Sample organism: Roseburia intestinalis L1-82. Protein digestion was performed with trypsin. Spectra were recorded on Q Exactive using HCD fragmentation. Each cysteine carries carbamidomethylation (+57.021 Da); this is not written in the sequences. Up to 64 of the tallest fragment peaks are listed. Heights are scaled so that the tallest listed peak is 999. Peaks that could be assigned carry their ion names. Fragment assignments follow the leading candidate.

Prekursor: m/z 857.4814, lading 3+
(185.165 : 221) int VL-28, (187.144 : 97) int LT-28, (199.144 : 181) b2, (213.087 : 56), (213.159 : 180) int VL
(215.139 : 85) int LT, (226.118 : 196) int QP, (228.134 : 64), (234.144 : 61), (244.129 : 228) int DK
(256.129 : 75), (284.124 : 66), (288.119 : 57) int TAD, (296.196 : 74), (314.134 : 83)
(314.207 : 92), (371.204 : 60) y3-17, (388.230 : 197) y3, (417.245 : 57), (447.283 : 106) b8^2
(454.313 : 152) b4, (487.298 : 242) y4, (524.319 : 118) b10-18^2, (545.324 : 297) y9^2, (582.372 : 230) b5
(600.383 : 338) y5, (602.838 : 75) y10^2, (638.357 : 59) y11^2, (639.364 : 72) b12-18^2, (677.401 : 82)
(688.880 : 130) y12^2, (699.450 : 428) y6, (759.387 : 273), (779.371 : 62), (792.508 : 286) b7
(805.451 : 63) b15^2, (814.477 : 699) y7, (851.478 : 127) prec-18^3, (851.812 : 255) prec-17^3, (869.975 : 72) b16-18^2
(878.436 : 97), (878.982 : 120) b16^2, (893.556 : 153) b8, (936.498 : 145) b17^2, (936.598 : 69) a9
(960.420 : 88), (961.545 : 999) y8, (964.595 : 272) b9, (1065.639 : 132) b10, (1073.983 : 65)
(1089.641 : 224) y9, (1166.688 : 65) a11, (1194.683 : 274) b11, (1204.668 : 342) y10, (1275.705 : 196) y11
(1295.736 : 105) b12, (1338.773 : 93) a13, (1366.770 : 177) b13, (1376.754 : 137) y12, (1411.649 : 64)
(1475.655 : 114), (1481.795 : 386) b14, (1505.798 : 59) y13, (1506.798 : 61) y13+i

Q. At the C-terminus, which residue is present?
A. Arginine, i.e. R.

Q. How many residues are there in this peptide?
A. Length: 23 residues.

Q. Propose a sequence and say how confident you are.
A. VVVRQPLTATETADKFDVLVNVR, secure, 99%